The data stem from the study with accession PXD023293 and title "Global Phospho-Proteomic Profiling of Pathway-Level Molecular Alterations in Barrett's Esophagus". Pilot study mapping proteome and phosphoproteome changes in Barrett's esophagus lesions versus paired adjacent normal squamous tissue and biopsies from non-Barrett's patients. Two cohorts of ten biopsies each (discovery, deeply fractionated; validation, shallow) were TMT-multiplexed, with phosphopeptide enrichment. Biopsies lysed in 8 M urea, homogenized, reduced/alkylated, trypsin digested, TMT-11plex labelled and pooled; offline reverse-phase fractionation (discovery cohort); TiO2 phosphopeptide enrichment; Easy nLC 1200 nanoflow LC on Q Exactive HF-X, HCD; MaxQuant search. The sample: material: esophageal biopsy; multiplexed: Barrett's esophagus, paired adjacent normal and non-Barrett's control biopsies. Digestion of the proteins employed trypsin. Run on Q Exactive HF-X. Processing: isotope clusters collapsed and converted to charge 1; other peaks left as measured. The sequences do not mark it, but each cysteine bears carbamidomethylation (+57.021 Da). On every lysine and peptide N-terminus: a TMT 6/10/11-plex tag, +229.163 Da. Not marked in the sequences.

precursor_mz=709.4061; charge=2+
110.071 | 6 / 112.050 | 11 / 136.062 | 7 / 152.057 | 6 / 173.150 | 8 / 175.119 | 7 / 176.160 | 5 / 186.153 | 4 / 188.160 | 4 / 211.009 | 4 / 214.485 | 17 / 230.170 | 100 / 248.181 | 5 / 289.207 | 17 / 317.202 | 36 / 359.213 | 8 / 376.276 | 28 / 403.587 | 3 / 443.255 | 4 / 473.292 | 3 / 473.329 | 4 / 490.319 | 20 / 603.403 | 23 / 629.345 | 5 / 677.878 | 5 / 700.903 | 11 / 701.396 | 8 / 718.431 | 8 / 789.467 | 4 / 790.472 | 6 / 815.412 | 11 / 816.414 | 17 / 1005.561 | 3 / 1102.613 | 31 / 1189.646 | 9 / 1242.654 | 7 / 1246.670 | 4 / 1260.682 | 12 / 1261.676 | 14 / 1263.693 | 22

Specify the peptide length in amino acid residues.
9 residues long.

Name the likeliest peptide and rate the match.
SPSQADINK - almost certain, 99%

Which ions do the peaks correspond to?
tag ion (230.17), b1 (317.20), y1 (376.28), y3 (603.40), y2 (490.32), a1 (289.21), b6 (815.41), y4 (718.43), b4 (629.35), y5 (789.47), a3 (473.29)

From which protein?
Apolipoprotein B-100 (APOB, P04114), residues 568 to 576.